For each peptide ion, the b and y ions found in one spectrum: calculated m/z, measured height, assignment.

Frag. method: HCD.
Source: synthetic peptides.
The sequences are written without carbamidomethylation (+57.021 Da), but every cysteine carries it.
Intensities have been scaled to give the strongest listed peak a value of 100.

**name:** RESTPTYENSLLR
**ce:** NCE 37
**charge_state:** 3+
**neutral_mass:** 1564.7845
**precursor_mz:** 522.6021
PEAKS
(175.119) 35 = y1 / (286.151) 5 = b2 / (288.203) 19 = y2 / (336.669) 2 = b6^2 / (373.183) 12 = b3 / (401.287) 17 = y3 / (474.231) 100 = b4 / (488.319) 37 = y4 / (571.283) 2 = b5 / (602.362) 86 = y5 /
(672.331) 57 = b6 / (731.405) 61 = y6 / (835.394) 16 = b7 / (894.468) 36 = y7 / (964.437) 6 = b8 / (995.516) 8 = y8
$$$$

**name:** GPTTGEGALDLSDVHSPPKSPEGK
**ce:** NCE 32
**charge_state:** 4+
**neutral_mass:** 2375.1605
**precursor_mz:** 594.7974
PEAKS
(147.113) 3 = y1 / (155.081) 24 = b2 / (204.134) 24 = y2 / (215.618) 1 = y4^2 / (256.129) 15 = b3 / (259.134) 1 = y5^2 / (333.177) 2 = y3 / (357.177) 10 = b4 / (414.198) 2 = b5 / (420.235) 9 = y8^2 /
(426.554) 2 = y12^3 / (430.230) 25 = y4 / (455.565) 6 = y13^3 / (463.751) 7 = y9^2 / (493.260) 8 = y14^3 / (517.262) 19 = y5 / (531.602) 5 = y15^3 / (532.280) 21 = y10^2 / (543.241) 11 = b6 / (569.297) 4 = y16^3 /
(581.814) 21 = y11^2 / (600.262) 13 = b7 / (611.983) 2 = y18^3 / (639.328) 34 = y12^2 / (645.357) 2 = y6 / (671.299) 25 = b8 / (682.844) 94 = y13^2 / (739.386) 54 = y14^2 / (741.369) 1 = y22^3 / (742.409) 10 = y7 /
(784.384) 4 = b9 / (796.899) 100 = y15^2 / (839.462) 70 = y8 / (853.441) 31 = y16^2 / (888.960) 4 = y17^2 / (899.411) 22 = b10 / (917.471) 19 = y18^2 / (926.494) 30 = y9 / (981.992) 2 = y19^2 / (1010.503) 8 = y20^2 /
(1012.495) 1 = b11 / (1061.027) 1 = y21^2 / (1063.553) 9 = y10 / (1162.621) 2 = y11 / (1277.648) 1 = y12
$$$$

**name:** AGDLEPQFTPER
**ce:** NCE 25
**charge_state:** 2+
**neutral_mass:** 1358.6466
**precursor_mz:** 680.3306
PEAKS
(175.119) 1 = y1 / (244.093) 11 = b3 / (357.177) 7 = b4 / (401.214) 10 = y3 / (437.725) 19 = y7^2 / (486.219) 25 = b5 / (502.262) 8 = y4 / (649.330) 5 = y5 / (711.331) 1 = b7 / (777.389) 2 = y6 /
(858.399) 3 = b8 / (874.442) 100 = y7 / (959.447) 2 = b9 / (1003.484) 12 = y8 / (1116.568) 1 = y9
$$$$

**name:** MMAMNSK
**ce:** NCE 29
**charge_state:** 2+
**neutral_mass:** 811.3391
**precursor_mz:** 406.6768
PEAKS
(147.113) 17 = y1 / (234.145) 22 = y2 / (263.088) 11 = b2 / (334.125) 5 = b3 / (341.157) 1 = y6^2 / (348.188) 33 = y3 / (479.228) 23 = y4 / (550.265) 100 = y5 / (681.306) 61 = y6
$$$$

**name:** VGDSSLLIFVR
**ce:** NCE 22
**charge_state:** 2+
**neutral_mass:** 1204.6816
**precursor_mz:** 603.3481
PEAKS
(157.097) 21 = b2 / (175.119) 19 = y1 / (272.124) 28 = b3 / (274.187) 21 = y2 / (359.156) 23 = b4 / (421.256) 96 = y3 / (446.188) 13 = b5 / (525.303) 4 = y9^2 / (534.340) 84 = y4 / (553.814) 4 = y10^2 /
(559.272) 30 = b6 / (647.424) 100 = y5 / (672.356) 37 = b7 / (760.508) 49 = y6 / (785.440) 30 = b8 / (847.540) 41 = y7 / (932.509) 8 = b9 / (934.572) 32 = y8 / (1031.577) 7 = b10 / (1049.599) 27 = y9 /
(1106.620) 40 = y10
$$$$

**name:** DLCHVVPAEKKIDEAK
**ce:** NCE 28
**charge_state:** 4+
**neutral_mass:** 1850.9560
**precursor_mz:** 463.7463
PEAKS
(147.113) 5 = y1 / (218.150) 10 = y2 / (229.118) 6 = b2 / (313.142) 4 = b5^2 / (347.193) 3 = y3 / (352.203) 1 = y6^2 / (362.676) 2 = b6^2 / (376.880) 28 = y10^3 / (416.250) 5 = y7^2 / (462.219) 2 = y4 /
(464.255) 15 = b12^3 / (480.772) 3 = y8^2 / (488.612) 6 = y13^3 / (516.290) 9 = y9^2 / (526.208) 10 = b4 / (541.956) 51 = y14^3 / (564.817) 100 = y10^2 / (575.304) 5 = y5 / (579.650) 3 = y15^3 / (614.351) 4 = y11^2 /
(625.276) 27 = b5 / (639.337) 1 = b11^2 / (663.885) 3 = y12^2 / (703.398) 4 = y6 / (724.345) 6 = b6 / (831.493) 2 = y7 / (960.536) 1 = y8
$$$$

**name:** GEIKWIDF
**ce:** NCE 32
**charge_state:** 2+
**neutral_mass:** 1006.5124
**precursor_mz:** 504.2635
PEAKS
(166.086) 100 = y1 / (187.071) 36 = b2 / (281.113) 56 = y2 / (411.231) 3 = y6^2 / (580.277) 3 = y4 / (614.330) 35 = b5 / (708.372) 27 = y5 / (727.414) 22 = b6 / (821.456) 19 = y6 / (842.441) 25 = b7
$$$$

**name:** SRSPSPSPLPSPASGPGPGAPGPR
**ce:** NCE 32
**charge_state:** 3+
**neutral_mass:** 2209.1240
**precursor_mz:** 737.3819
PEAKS
(175.119) 4 = y1 / (244.140) 2 = b2 / (272.172) 1 = y2 / (306.659) 2 = b6^2 / (326.182) 19 = y7^2 / (329.193) 4 = y3 / (331.172) 3 = b3 / (350.175) 5 = b7^2 / (354.693) 3 = y8^2 / (398.701) 22 = b8^2 /
(403.219) 27 = y9^2 / (426.246) 35 = y4 / (431.730) 10 = y10^2 / (475.246) 6 = y11^2 / (503.769) 7 = b10^2 / (510.765) 1 = y12^2 / (515.257) 14 = b5 / (547.285) 4 = b11^2 / (559.291) 71 = y13^2 / (602.807) 9 = y14^2 /
(612.310) 2 = b6 / (631.330) 3 = b13^2 / (651.357) 58 = y7 / (674.846) 1 = b14^2 / (699.342) 37 = b7 / (703.357) 3 = b15^2 / (708.379) 19 = y8 / (756.402) 3 = y17^2 / (780.394) 2 = b17^2 / (796.395) 4 = b8 /
(805.432) 60 = y9 / (862.453) 38 = y10 / (891.960) 2 = y20^2 / (909.479) 100 = b9 / (941.476) 1 = b21^2 / (949.485) 45 = y11 / (1020.522) 15 = y12 / (1093.564) 28 = b11 / (1117.575) 35 = y13 / (1204.607) 13 = y14 /
(1261.654) 4 = b13 / (1301.660) 30 = y15 / (1348.686) 5 = b14 / (1405.707) 9 = b15
$$$$